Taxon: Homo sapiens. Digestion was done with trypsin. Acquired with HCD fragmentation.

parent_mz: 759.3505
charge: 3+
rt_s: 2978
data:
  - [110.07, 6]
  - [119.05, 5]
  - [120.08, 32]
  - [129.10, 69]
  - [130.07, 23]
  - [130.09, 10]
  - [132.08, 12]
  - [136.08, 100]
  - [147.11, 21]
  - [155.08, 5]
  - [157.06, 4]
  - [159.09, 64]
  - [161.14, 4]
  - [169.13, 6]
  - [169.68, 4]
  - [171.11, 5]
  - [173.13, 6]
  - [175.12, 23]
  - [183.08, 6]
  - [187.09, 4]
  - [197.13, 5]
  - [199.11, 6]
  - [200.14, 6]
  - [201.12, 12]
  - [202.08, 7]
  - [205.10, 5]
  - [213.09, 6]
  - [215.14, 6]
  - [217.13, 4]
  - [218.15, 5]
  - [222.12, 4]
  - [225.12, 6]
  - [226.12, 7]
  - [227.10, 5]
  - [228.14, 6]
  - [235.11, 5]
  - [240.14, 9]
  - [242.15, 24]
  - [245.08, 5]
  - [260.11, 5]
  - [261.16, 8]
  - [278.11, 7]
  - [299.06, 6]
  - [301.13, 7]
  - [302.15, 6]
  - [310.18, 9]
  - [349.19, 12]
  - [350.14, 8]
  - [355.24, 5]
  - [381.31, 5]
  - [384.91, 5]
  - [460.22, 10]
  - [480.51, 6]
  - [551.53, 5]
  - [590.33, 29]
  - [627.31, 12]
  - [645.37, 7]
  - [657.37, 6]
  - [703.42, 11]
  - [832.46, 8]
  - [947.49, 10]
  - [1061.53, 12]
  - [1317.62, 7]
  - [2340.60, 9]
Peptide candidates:
- EKGEYMQWYNDELLQMAK (90%)
Formula: C101H150N24O32S2
Calculated monoisotopic mass: 2275.0289 Da
Share of listed intensity explained: 58%
Bond coverage: 8 of 17
From protein: ER degradation-enhancing alpha-mannosidase-like protein 3 (EDEM3, Q9BZQ6)
Species: Homo sapiens
Residues the ladder does not order: E1-Y9, L14-Q15
Matched peaks:
immonium Y 136.08
y1-H2O 129.10
immonium W 159.09
y5 590.33
int LQ 242.15
y1 147.11
y9 1061.53
y3 349.19
y2-NH3 201.12
y6 703.42
y4-NH3 460.22
y1-NH3 130.09
y8 947.49
b2-H2O 240.14
int GEY 350.14
y7 832.46
int YN 278.11
y2-H2O 200.14
int LLQ 355.24
y2 218.15
int MQ 260.11
int DE 245.08